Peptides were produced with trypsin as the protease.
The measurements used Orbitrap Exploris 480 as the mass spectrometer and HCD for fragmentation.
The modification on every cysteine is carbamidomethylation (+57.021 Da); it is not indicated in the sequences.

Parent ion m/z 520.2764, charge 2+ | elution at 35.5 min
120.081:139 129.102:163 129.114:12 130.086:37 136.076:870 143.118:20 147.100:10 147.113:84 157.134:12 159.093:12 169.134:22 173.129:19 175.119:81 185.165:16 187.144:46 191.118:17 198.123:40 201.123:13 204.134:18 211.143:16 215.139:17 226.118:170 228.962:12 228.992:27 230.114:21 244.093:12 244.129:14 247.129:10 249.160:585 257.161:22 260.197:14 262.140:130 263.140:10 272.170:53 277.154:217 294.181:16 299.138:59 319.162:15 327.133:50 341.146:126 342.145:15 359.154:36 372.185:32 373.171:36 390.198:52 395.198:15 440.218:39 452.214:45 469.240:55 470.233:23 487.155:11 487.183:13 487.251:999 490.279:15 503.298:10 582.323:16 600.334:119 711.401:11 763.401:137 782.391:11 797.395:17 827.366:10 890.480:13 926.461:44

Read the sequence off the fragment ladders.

Converting the precursor at m/z 520.2764 (2+) to neutral mass gives 1038.538 Da.

The y-ion series, read from the C-terminus, with a start of 19.018 (water plus a proton):
y1 147.113: +128.095 = K
y2 262.140: +115.027 = D
y3 390.198: +128.058 = Q
y4 487.251: +97.053 = P
y5 600.334: +113.083 = L/I
y6 763.401: +163.067 = Y
y7 926.461: +163.060 = Y
Last y ion to whole peptide (MH+): 113.08 = L/I

b ions: N-terminus first, starting mass one proton (1.007):
b2 277.154: +276.147 = maybe L/I + Y; order not shown
b3 440.218: +163.064 = Y

Calculated mass 1038.539 Da; matched peptide LYYIPQDK. The steps do not tell L from I, so the letters chosen there are not shown by the ladders.

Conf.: 0.99
Identified fragments:
129.10 y1-H2O
130.09 y1-NH3
136.08 immonium Y
147.11 y1
198.12 PQ-CO internal
211.14 IP internal
226.12 PQ internal
244.09 QD internal
244.13 y4(2+)
249.16 a2
262.14 y2
277.15 b2
299.14 YY-CO internal
327.13 YY internal
341.15 PQD internal
372.19 y3-H2O
373.17 y3-NH3
390.20 y3
440.22 b3
469.24 y4-H2O
487.25 y4
582.32 y5-H2O
600.33 y5
763.40 y6
926.46 y7